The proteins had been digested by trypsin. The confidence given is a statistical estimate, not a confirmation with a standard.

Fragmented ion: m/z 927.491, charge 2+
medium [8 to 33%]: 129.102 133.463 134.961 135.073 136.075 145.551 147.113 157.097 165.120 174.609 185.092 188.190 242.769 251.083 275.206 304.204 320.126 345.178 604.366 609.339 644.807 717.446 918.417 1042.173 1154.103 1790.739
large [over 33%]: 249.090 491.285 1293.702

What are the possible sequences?
* M(ox)TAQLDNAYILLTDKK: 99%

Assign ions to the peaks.
y1-18 (129.102); immonium Y (136.075); y1 (147.113); b2-64 (185.092); b2 (249.090); y2 (275.206); b3 (320.126); internal TDK (345.178); y4 (491.285); y5 (604.366); y6 (717.446); y11 (1293.702)

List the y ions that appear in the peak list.
y1, y2, y4, y5, y6 and y11.

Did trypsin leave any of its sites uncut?
1, after K15.

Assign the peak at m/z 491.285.
mz=491.285; ion=y4; description=the last 4 residues (TDKK), charge 1+

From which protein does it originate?
Chaperonin GroEL (groEL, P42383, Helicobacter pylori), residues 210 to 225.